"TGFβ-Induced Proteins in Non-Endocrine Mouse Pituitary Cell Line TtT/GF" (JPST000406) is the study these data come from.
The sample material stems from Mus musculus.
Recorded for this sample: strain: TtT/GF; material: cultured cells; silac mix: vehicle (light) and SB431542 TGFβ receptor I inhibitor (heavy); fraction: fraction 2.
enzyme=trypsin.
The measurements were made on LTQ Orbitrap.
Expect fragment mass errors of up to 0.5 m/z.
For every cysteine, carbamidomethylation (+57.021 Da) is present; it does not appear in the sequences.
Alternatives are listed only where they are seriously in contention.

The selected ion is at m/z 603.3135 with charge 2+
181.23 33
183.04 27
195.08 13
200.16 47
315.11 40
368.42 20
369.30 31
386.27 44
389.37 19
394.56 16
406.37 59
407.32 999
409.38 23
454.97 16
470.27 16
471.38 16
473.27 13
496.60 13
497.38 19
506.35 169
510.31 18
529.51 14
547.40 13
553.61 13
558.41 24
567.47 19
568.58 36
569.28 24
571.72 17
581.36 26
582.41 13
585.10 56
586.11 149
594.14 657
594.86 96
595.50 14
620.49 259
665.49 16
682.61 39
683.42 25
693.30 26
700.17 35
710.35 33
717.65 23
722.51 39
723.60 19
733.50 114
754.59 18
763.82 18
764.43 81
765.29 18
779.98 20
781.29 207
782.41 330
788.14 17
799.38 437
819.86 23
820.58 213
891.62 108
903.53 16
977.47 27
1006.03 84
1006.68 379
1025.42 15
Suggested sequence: AQDASLNVPER(+6.02)
How sure: confident
Modifications: a heavy SILAC label on R11 | Backbone bonds with an ion: 8 of 10 | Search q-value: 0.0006 | Protein match: Myb-binding protein 1A (Mybbp1a, Q7TPV4) | Location: 431-441 | Species: Mus musculus
What each peak is:
y1+	181.23
b2-NH3+	183.04
b2+	200.16
b3+	315.11
b4-H2O+	368.42
b4-NH3+	369.30
b4+	386.27
y3+	407.32
y4+	506.35
a6+	558.41
b6-NH3+	569.28
b6+	586.11
p-H2O++	594.14
y5+	620.49
y6+	733.50
b8-H2O+	781.29
b8-NH3+	782.41
b8+	799.38
y7+	820.58
y8+	891.62
y9+	1006.68